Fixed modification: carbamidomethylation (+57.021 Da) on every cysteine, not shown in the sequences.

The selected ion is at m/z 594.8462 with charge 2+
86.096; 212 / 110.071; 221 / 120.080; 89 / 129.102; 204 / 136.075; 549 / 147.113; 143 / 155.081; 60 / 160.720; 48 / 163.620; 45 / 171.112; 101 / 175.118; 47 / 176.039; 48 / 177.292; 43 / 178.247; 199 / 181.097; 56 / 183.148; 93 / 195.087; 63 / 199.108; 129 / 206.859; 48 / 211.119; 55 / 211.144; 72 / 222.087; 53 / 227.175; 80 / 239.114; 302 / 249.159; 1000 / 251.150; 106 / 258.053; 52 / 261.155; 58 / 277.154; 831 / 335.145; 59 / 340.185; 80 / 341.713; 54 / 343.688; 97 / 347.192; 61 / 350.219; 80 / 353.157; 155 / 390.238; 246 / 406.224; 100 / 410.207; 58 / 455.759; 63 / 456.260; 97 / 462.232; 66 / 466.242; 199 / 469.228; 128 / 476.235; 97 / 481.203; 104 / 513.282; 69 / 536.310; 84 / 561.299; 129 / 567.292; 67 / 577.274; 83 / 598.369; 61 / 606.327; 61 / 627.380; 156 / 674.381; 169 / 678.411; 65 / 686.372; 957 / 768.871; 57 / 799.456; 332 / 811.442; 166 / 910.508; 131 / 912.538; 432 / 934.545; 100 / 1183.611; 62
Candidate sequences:
1. YLLLPIEEAK | 0.99
Modified residues: none; Monoisotopic mass: 1187.6802 Da; Precursor mass error: -2.0 ppm; Bonds covered: 6 of 9; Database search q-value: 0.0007; Measured neutral mass: 1187.678 Da; Order taken from the database: Y1-L2, P5-I6, E8-A9
Annotation:
m/z 86.096: immonium L/I
m/z 129.102: y1-H2O
m/z 136.075: immonium Y
m/z 147.113: y1
m/z 183.148: LP-CO internal
m/z 211.144: LP internal
m/z 227.175: LL internal
m/z 249.159: a2
m/z 277.154: b2
m/z 340.185: PIE internal
m/z 343.688: y6++
m/z 347.192: y3
m/z 390.238: b3
m/z 469.228: PIEE internal
m/z 476.235: y4
m/z 686.372: y6
m/z 799.456: y7
m/z 912.538: y8
Probable second peptide in the scan: YIVHLVSNNK, 2+, precursor 593.83. Ions: y2 261.155, y4 462.232, b4 513.282, y5 561.299, y6 674.381, y7 811.442, y8 910.508

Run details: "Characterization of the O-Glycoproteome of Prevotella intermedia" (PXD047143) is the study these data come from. Source organism: Prevotella intermedia ATCC 25611 = DSM 20706. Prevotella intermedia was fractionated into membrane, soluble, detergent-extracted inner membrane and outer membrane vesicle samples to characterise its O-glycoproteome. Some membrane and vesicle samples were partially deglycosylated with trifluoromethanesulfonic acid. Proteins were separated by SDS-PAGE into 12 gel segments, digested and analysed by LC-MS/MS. Sample conditions: strain: ATCC 25611. enzyme=trypsin. Data were collected on Orbitrap Fusion Lumos.